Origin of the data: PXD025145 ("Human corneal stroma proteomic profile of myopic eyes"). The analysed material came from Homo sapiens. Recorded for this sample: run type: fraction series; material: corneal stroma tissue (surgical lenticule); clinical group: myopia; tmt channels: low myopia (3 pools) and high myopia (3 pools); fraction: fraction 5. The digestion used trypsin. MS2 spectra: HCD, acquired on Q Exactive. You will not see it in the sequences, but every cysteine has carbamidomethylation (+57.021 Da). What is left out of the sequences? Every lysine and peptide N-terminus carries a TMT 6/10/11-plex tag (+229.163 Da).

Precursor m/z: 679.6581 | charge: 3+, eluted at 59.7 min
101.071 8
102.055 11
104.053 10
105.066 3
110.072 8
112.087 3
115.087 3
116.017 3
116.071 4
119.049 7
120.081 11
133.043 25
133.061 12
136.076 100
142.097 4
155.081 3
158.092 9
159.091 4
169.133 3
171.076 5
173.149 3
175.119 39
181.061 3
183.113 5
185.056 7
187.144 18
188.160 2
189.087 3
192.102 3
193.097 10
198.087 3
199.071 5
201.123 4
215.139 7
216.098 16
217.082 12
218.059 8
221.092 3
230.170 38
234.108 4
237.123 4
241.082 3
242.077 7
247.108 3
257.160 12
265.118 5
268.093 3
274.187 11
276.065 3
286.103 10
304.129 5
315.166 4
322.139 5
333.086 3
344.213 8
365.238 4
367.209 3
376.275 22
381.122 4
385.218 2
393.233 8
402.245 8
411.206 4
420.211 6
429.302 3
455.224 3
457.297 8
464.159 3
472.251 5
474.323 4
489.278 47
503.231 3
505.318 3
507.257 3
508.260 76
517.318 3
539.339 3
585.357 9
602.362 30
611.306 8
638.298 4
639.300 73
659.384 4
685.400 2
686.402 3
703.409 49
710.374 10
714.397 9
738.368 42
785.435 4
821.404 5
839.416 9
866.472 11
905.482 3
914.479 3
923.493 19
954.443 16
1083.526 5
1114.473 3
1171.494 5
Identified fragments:
ion	m/z
y1 +R	175.119
y2 +V	274.187
y3 +Q	402.245
y4 +S	489.278
y5 +I	602.362
y6 +T	703.409
y7 +Y	866.472
y8 +G	923.493
y9 +C	1083.526
b1 +Y	393.233
b2 +D	508.260
b3 +M	639.300
b4 +V	738.368
b5 +T	839.416
b6 +D	954.443
b7 +C	1114.473
b8 +G	1171.494
y1-NH3	158.092
y2-NH3	257.160
y3-NH3	385.218
y4-NH3	472.251
y6-H2O	685.400
y8-H2O	905.482
b5-H2O	821.404
a1	365.238
a3	611.306
a4	710.374
internal VT-H2O	183.113
internal TI-CO	187.144
internal TD-CO	189.087
internal GY-CO	193.097
internal SQ-H2O	198.087
internal TD-H2O	199.071
internal VT	201.123
internal TI	215.139
internal SQ	216.098
internal TD	217.082
internal CG	218.059
internal GY	221.092
internal YT-CO	237.123
internal YT-H2O	247.108
internal YT	265.118
internal DC	276.065
internal GYT-H2O	304.129
internal SQV	315.166
internal GYT	322.139
internal DCG	333.086
internal CGY	381.122
Q immonium	101.071
M immonium	104.053
R-NH3 immonium	112.087
C(cam) immonium	133.043
Y immonium	136.076
intact tag	230.170
Suggested sequence: YDMVTDCGYTISQVR - confident
Mods: only the fixed ones; Chemical formula: C84[13C]4H138N21[15N]O29S2; Share of listed intensity explained: 78%; Backbone bonds with an ion: 14 of 14; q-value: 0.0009; Taxon: Homo sapiens; Neutral mass: 2035.952 Da; Order taken from the database: none